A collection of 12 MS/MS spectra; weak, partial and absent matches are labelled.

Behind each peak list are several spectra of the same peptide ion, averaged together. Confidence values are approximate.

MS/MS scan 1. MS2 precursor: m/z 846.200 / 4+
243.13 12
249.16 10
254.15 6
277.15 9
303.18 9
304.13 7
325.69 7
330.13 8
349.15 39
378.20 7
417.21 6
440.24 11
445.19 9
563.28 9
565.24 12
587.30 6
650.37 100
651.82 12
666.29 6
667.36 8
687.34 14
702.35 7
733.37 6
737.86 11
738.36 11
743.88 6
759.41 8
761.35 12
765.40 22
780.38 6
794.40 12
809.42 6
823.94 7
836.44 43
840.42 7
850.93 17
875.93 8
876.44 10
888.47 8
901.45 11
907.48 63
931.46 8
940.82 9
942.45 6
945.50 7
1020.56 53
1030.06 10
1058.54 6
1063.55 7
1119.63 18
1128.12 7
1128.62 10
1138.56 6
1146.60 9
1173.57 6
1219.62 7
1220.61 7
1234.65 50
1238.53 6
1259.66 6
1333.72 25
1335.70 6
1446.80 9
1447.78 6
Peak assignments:
| m/z | ion |
|---|---|
| 650.37 | y_5 |
| 907.48 | y_8 |
| 1020.56 | y_9 |
| 1234.65 | y_11 |
| 836.44 | y_7 |
| 349.15 | b_3 |
| 1333.72 | y_12 |
| 765.40 | y_6 |
| 1119.63 | y_10 |
| 243.13 | int LE |
| 440.24 | y_3 |
| 249.16 | int YL-CO |
| 1128.62 | y_21 2+ 13C |
| 1030.06 | y_19 2+ |
| 303.18 | y_2 |
| 277.15 | int YL |
| 1446.80 | y_13 |
| 563.28 | b_5 |
| 888.47 | y_16 2+ |
| 330.13 | int EEA |
| 667.36 | y_12 2+ |
| 325.69 | y_5 2+ |
| 378.20 | int YLT |
| 1128.12 | y_21 2+ |
| 823.94 | y_15 2+ |
| 254.15 | int PVG |
Peptide call: GQYLTPSKHN[+0.9840]PVGLLEEALVDVIAADPIHQR, probability 99%

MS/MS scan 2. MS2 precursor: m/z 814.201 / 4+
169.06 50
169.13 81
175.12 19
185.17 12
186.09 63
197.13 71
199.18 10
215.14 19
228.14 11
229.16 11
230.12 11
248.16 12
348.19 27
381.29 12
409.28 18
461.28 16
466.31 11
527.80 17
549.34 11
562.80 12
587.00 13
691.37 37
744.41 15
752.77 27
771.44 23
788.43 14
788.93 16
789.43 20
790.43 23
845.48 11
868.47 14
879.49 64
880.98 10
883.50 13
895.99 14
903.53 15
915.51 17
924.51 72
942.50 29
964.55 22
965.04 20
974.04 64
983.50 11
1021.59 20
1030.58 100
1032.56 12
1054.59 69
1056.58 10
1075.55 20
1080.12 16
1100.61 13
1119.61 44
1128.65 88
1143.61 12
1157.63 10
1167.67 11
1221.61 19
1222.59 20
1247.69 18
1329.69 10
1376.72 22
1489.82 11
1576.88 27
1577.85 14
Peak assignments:
| m/z | ion |
|---|---|
| 924.51 | b_9-H2O |
| 879.49 | y_17 2+ |
| 942.50 | b_9 |
| 1576.88 | b_16-NH3 |
| 771.44 | y_23 3+ |
| 964.55 | y_19 2+ |
| 965.04 | y_19 2+ 13C |
| 1222.59 | y_12 13C |
| 789.43 | b_16-NH3 2+ 13C |
| 1221.61 | y_12 |
| 1247.69 | y_25-H2O 2+ |
| 409.28 | int PVIV |
| 788.93 | b_16-NH3 2+ |
| 903.53 | b_18 2+ |
| 788.43 | b_16-H2O 2+ |
| 1577.85 | b_16-NH3 13C |
| 1100.61 | b_22-NH3 2+ |
| 562.80 | b_11-H2O 2+ |
| 1489.82 | y_29-H2O 2+ |
| 1056.58 | y_21 2+ |
Peptide call: GLSDKQLAEISALGLPVIVKPSREGSSVGMSK, probability 60%

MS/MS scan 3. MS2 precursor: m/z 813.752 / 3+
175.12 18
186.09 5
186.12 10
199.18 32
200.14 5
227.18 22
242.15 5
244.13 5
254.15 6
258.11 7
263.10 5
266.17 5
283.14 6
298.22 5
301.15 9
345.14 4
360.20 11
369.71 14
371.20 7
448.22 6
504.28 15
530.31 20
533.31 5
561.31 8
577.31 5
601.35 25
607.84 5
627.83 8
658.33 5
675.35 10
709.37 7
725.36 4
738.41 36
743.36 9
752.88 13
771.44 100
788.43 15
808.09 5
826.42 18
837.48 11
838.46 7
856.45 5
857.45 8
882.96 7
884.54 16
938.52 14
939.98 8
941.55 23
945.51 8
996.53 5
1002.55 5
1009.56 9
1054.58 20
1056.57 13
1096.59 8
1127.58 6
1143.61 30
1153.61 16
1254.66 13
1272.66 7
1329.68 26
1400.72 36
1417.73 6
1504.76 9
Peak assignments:
| m/z | ion |
|---|---|
| 738.41 | y_8 |
| 601.35 | y_7 |
| 530.31 | y_6 |
| 175.12 | y_1 |
| 826.42 | y_17 2+ |
| 1153.61 | y_13 |
| 788.43 | b_7 |
| 504.28 | int KDFL |
| 369.71 | y_8 2+ |
| 938.52 | y_10 |
| 1254.66 | y_14 |
| 752.88 | y_16 2+ |
| 837.48 | y_9 |
| 360.20 | y_4 |
| 186.12 | b_2 |
| 675.35 | b_6 |
| 301.15 | b_3 |
| 1009.56 | y_11 |
| 1504.76 | y_16 |
| 939.98 | y_19 2+ |
| 627.83 | y_14 2+ |
| 561.31 | b_5 |
| 1096.59 | y_12 |
| 709.37 | y_15 2+ |
| 882.96 | y_18 2+ |
| 448.22 | b_4 |
| 1127.58 | y_22 2+ |
| 283.14 | b_3-H2O |
| 1417.73 | y_15 |
| 577.31 | y_13 2+ |
| 244.13 | int KD |
| 242.15 | int AGL |
| 658.33 | b_6-NH3 |
| 263.10 | int DF |
| 186.09 | int GGA |
| 996.53 | y_20 2+ |
| 533.31 | a_5 |
Peptide call: GKDFLNLFSYTGSATVHAGLGGAR, probability 99%

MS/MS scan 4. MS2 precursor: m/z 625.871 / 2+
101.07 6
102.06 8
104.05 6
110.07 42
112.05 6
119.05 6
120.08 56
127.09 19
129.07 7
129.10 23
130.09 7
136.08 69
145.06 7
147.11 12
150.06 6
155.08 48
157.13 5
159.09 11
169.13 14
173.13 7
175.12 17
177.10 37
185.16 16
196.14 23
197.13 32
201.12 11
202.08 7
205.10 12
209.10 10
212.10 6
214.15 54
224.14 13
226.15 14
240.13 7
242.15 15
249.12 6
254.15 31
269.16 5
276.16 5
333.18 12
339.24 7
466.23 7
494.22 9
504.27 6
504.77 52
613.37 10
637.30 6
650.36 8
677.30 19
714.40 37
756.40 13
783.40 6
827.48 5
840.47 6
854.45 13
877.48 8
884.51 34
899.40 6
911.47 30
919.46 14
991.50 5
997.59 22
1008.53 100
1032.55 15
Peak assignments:
| m/z | ion |
|---|---|
| 155.08 | b_2 |
| 714.40 | y_6 |
| 884.51 | y_8 |
| 254.15 | b_3 |
| 129.10 | y_1-H2O |
| 997.59 | y_9 |
| 127.09 | a_2 |
| 226.15 | a_3 |
| 147.11 | y_1 |
| 102.06 | immonium E |
| 130.09 | y_1-NH3 |
| 504.27 | y_4 |
| 276.16 | y_2 |
| 827.48 | y_7 |
Peptide call: GPVLGLPLVEEK, probability 99%

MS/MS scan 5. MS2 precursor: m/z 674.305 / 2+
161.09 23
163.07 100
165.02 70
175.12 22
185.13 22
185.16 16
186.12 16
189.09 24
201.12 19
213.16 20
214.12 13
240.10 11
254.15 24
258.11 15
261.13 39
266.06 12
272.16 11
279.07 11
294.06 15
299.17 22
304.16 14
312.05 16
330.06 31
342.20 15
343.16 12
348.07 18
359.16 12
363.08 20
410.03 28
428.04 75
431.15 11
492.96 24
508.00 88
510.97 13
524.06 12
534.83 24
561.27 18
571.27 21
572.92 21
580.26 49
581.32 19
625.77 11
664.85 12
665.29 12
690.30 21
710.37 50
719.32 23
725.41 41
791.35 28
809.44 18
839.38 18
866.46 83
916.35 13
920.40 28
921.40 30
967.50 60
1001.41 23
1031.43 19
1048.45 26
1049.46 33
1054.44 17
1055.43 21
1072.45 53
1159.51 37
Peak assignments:
| m/z | ion |
|---|---|
| 163.07 | y_2 |
| 1072.45 | b_12 |
| 1001.41 | b_11 |
| 571.27 | b_6 |
| 1055.43 | b_12-NH3 |
| 690.30 | y_8 |
| 1054.44 | b_12-H2O |
| 186.12 | a_3 |
| 214.12 | b_3 |
| 343.16 | b_4 |
Peptide call: GVGEDISDGGNAISG, probability 99%

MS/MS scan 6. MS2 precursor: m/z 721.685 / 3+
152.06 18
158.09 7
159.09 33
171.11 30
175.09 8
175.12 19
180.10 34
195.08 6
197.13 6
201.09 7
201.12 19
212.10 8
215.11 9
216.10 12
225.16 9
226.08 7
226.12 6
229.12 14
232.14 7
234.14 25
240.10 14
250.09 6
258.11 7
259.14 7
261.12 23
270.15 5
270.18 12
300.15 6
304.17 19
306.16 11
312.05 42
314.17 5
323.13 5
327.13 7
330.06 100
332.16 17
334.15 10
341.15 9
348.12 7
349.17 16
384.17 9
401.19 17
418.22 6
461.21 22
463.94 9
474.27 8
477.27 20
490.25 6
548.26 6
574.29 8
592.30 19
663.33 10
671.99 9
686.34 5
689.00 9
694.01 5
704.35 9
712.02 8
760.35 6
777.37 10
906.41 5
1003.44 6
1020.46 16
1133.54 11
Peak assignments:
| m/z | ion |
|---|---|
| 171.11 | b_2 |
| 234.14 | y_2 |
| 477.27 | y_4 |
| 592.30 | y_5 |
| 332.16 | y_6 2+ |
| 1020.46 | y_9 |
| 349.17 | y_3 |
| 270.18 | b_3 |
| 1133.54 | y_10 |
| 777.37 | y_7 |
| 663.33 | y_6 |
| 175.09 | y_3 2+ |
| 574.29 | y_5-H2O |
| 760.35 | y_7-NH3 |
| 1003.44 | y_9-NH3 |
| 906.41 | y_8 |
Peptide call: GLVEQTN[+0.9840]SSLLNENAN[+0.9840]KDSK, probability 98%

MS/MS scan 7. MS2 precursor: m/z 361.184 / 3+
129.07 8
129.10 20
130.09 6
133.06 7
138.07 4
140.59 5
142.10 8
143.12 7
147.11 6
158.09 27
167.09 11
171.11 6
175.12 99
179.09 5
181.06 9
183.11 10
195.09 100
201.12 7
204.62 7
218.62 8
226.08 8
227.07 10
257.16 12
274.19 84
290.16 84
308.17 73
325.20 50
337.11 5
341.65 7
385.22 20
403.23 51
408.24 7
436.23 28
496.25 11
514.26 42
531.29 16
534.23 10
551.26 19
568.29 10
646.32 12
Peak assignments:
| m/z | ion |
|---|---|
| 195.09 | b_2 |
| 175.12 | y_1 |
| 274.19 | y_2 |
| 290.16 | b_3-H2O |
| 308.17 | b_3 |
| 403.23 | y_3 |
| 514.26 | y_4-NH3 |
| 436.23 | b_4 |
| 158.09 | y_1-NH3 |
| 385.22 | y_3-H2O |
| 551.26 | b_5 |
| 531.29 | y_4 |
| 646.32 | y_5 |
| 257.16 | y_2-NH3 |
| 167.09 | a_2 |
| 534.23 | b_5-NH3 |
| 218.62 | b_4 2+ |
| 408.24 | a_4 |
| 143.12 | int GL-CO |
| 171.11 | int GL |
Peptide call: HGLQDQEVR, probability 99%

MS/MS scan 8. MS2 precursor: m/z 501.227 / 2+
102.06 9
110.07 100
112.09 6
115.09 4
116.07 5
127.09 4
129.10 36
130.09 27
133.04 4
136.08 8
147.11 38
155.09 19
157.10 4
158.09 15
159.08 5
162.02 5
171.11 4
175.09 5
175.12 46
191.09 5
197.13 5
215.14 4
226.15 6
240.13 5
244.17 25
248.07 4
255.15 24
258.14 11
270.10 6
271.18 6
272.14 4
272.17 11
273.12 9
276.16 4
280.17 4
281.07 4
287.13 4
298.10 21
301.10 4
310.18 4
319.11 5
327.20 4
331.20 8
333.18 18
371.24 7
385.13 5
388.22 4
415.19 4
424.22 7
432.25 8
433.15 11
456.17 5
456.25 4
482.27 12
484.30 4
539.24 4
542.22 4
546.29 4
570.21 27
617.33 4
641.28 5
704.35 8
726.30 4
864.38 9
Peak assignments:
| m/z | ion |
|---|---|
| 110.07 | immonium H |
| 147.11 | y_1 |
| 129.10 | y_1-H2O |
| 570.21 | b_5 |
| 130.09 | y_1-NH3 |
| 298.10 | b_2 |
| 333.18 | y_3 |
| 433.15 | int C[+57.0215]SAN |
| 258.14 | y_2-H2O |
| 102.06 | immonium E |
| 864.38 | y_8 |
| 273.12 | int SAN |
| 704.35 | y_7 |
| 432.25 | y_4 |
| 270.10 | a_2 |
| 456.17 | b_4 |
| 385.13 | b_3 |
| 159.08 | int SA |
| 319.11 | int C[+57.0215]SA |
| 276.16 | y_2 |
| 301.10 | int C[+57.0215]SA-H2O |
| 542.22 | a_5 |
| 726.30 | b_7 |
| 133.04 | immonium C(cam) |
| 248.07 | int C[+57.0215]S |
| 617.33 | y_6 |
| 157.10 | int VG |
| 546.29 | y_5 |
Peptide call: HC[+57.0215]SANVGEK, probability 99%

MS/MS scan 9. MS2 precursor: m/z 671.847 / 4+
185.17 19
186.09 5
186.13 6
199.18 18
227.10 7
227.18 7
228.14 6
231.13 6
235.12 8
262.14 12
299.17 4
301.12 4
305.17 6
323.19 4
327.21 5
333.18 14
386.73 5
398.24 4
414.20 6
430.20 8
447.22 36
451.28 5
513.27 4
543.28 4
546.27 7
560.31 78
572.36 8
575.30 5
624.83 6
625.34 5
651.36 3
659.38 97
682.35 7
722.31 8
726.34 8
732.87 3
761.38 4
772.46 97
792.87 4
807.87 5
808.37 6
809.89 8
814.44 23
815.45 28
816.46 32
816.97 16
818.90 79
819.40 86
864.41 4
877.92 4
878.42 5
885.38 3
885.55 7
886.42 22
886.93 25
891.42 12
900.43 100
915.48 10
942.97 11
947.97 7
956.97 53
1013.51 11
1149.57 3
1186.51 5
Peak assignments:
| m/z | ion |
|---|---|
| 900.43 | b_16 2+ |
| 659.38 | y_6 |
| 772.46 | y_7 |
| 819.40 | b_15 2+ 13C |
| 818.90 | b_15 2+ |
| 560.31 | y_5 |
| 956.97 | b_17 2+ |
| 447.22 | y_4 |
| 199.18 | int II-CO |
| 333.18 | y_3 |
| 891.42 | b_16-H2O 2+ |
| 262.14 | y_2 |
| 1013.51 | b_18 2+ |
| 915.48 | b_8 |
| 809.89 | b_15-H2O 2+ |
| 235.12 | int PH |
| 430.20 | y_4-NH3 |
| 885.55 | y_8 |
| 947.97 | b_17-H2O 2+ |
| 546.27 | b_15 3+ |
| 227.18 | int II |
| 682.35 | b_12 2+ |
| 624.83 | b_11 2+ |
| 414.20 | int LNAD |
| 305.17 | b_3-H2O |
| 228.14 | int LN |
| 186.13 | b_2 |
| 327.21 | int VLN |
| 386.73 | y_7 2+ |
| 186.09 | int NA |
| 575.30 | b_10 2+ |
| 451.28 | b_4 |
| 625.34 | b_11 2+ 13C |
| 398.24 | int VLNA |
| 323.19 | b_3 |
| 301.12 | int NAD |
| 543.28 | y_5-NH3 |
| 299.17 | int LNA |
| 761.38 | b_14 2+ |
| 651.36 | b_6 |
| 732.87 | b_13 2+ |
Peptide call: GKHKAEYTPHVDTGDYIIVLNADK, probability 99%

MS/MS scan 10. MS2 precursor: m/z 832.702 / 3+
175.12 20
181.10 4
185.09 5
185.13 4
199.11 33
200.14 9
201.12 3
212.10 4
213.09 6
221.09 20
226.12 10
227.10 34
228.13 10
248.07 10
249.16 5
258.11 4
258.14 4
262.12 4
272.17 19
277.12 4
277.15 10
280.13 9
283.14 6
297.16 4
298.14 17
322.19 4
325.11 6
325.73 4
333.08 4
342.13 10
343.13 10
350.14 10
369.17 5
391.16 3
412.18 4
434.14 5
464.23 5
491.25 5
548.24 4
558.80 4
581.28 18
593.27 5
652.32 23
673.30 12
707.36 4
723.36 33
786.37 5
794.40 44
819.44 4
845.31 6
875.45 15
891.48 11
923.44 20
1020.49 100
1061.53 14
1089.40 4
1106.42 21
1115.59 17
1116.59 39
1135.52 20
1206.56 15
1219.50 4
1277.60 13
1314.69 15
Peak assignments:
| m/z | ion |
|---|---|
| 1020.49 | y_9 |
| 794.40 | y_7 |
| 227.10 | int PE |
| 199.11 | int TP |
| 723.36 | y_6 |
| 652.32 | y_5 |
| 1106.42 | b_10 |
| 923.44 | y_8 |
| 175.12 | y_1 |
| 1135.52 | y_10 |
| 581.28 | y_4 |
| 298.14 | int PEA |
| 1206.56 | y_11 |
| 1277.60 | y_12 |
| 673.30 | int PNAEFN |
| 228.13 | int NI |
| 342.13 | int DPE |
| 200.14 | int NI-CO |
| 280.13 | int PEA-H2O |
| 283.14 | int PNA |
| 213.09 | int DP |
| 845.31 | b_8 |
| 434.14 | b_4 |
| 369.17 | int PEAA |
| 185.09 | int DP-CO |
| 322.19 | y_2 |
| 258.11 | int AAD |
| 262.12 | int FN |
| 181.10 | int TP-H2O |
| 1089.40 | b_10-NH3 |
| 277.12 | int EF |
| 185.13 | int IA |
| 412.18 | int PNAE |
| 1219.50 | b_11 |
| 333.08 | b_3 |
| 212.10 | int PN |
| 391.16 | int EFN |
Peptide call: GN[+0.9840]C[+57.0215]TPNAEFNIAADPEAAAC[+57.0215]VFR, probability 98%

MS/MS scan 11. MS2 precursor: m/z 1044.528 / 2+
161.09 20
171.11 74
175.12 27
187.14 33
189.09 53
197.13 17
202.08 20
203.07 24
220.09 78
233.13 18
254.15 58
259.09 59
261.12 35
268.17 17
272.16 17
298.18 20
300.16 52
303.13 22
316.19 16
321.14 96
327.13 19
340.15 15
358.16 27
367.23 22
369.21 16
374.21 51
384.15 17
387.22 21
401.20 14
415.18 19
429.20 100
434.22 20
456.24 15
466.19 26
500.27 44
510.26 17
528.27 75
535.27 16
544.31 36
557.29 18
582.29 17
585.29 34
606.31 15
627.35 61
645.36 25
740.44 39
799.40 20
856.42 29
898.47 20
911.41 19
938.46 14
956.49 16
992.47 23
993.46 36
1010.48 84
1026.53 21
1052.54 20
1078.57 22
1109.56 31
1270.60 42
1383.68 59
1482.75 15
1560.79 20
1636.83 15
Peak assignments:
| m/z | ion |
|---|---|
| 429.20 | b_4 |
| 321.14 | y_3 |
| 1010.48 | b_10 |
| 220.09 | y_2 |
| 528.27 | b_5 |
| 171.11 | b_2 |
| 1383.68 | b_13 |
| 259.09 | int EE |
| 254.15 | int VGP |
| 189.09 | int TS |
| 300.16 | b_3 |
| 374.21 | int PYI |
| 500.27 | a_5 |
| 1270.60 | b_12 |
| 544.31 | int PYIVA |
| 993.46 | b_10-NH3 |
| 261.12 | int PY |
| 585.29 | b_6 |
| 358.16 | int EEV |
| 645.36 | int PYIVAT |
| 203.07 | y_2-NH3 |
| 992.47 | b_10-H2O |
| 1078.57 | y_10 |
| 303.13 | y_3-H2O |
| 387.22 | int ATIT |
| 434.22 | y_4 |
| 161.09 | int TS-CO |
| 1560.79 | y_15 |
| 202.08 | y_2-H2O |
| 298.18 | int TIT-H2O |
| 415.18 | int EEVG |
| 327.13 | int PN[+0.9840]N |
| 911.41 | b_9 |
| 233.13 | int PY-CO |
| 557.29 | a_6 |
| 272.16 | a_3 |
| 197.13 | int VP |
| 510.26 | b_5-H2O |
| 384.15 | int GPN[+0.9840]N |
| 316.19 | int TIT |
| 535.27 | y_5 |
| 1636.83 | b_16-H2O |
| 606.31 | y_6 |
| 1482.75 | b_14 |
| 340.15 | int EEV-H2O |
| 401.20 | a_4 |
Peptide call: GIEEVGPN[+0.9840]NVPYIVATITSN, probability 50%; else GIEEVGPNN[+0.9840]VPYIVATITSN, probability 45%
Same sequence; the site is what is uncertain.

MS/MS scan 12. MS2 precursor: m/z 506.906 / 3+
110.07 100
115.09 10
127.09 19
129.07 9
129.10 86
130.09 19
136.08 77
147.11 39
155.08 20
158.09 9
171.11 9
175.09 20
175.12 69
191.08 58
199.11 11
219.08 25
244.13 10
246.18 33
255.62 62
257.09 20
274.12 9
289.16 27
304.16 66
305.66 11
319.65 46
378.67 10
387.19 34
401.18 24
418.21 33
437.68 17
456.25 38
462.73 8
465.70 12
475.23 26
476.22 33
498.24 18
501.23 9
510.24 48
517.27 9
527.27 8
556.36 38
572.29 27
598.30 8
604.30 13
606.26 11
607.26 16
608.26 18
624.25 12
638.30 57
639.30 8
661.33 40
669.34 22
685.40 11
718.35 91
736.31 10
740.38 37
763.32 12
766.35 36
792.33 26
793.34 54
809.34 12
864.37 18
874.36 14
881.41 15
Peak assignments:
| m/z | ion |
|---|---|
| 110.07 | immonium H |
| 718.35 | y_7 |
| 136.08 | immonium Y |
| 175.12 | y_1 |
| 255.62 | b_4 2+ |
| 638.30 | b_5 |
| 510.24 | b_4 |
| 319.65 | b_5 2+ |
| 661.33 | y_6 |
| 418.21 | y_3 |
| 289.16 | y_2 |
| 401.18 | b_6 2+ |
| 881.41 | y_8 |
| 604.30 | y_5 |
| 244.13 | int GSV |
| 158.09 | y_1-NH3 |
| 517.27 | y_4 |
| 501.23 | p-NH3 3+ |
| 639.30 | b_5 13C |
Peptide call: HRTDQYGGSVENR, probability 99%

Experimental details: Taxonomy: Escherichia coli. Fragmentation | HCD.